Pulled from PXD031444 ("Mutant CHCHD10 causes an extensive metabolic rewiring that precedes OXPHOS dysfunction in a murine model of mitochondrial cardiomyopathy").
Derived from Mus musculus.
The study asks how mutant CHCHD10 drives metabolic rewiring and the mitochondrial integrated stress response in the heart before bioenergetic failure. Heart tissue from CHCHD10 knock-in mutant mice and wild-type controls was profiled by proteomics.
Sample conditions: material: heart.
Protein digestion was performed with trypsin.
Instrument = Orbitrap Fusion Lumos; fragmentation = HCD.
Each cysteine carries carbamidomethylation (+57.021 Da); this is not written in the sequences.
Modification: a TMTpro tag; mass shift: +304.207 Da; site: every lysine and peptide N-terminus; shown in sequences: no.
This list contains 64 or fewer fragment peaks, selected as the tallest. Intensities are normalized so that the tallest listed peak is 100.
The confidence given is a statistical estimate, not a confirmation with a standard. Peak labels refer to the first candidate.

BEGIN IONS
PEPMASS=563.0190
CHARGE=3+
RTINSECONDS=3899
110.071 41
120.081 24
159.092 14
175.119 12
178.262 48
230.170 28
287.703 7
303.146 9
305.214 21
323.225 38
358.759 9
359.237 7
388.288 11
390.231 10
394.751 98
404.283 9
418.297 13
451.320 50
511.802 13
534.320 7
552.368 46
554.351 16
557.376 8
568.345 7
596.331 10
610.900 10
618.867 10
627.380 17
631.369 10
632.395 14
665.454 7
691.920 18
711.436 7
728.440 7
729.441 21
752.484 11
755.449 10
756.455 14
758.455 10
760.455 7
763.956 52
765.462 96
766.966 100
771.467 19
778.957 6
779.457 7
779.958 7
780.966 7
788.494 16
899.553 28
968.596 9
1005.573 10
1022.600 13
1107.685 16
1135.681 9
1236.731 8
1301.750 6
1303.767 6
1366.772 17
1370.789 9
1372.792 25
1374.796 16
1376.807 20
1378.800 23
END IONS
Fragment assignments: 451.320 = y1 +K; 552.368 = y2 +T; 665.454 = y3 +I; 752.484 = y4 +S; 899.553 = y5 +F; 418.297 = b1 +I; 287.703 = b2++ +R; 788.494 = b4 +VD; 394.751 = b4++; 1022.600 = b6 +FS; 511.802 = b6++; 1135.681 = b7 +I; 568.345 = b7++; 1236.731 = b8 +T; 618.867 = b8++; 557.376 = b2-NH3; 771.467 = b4-NH3; 1005.573 = b6-NH3; 1107.685 = a7; 120.081 = imm F; 305.214 = cleaved tag
Peptide candidates:
1) IRVDFSITK: 0.99
Mods: only the fixed ones
Calculated mass: 1686.0325 Da
Intensity explained: 35%
Backbone bonds with an ion: 7 of 8
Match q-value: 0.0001
Species: Mus musculus
Precursor neutral mass: 1686.035 Da
Residues the ladder does not order: V3-D4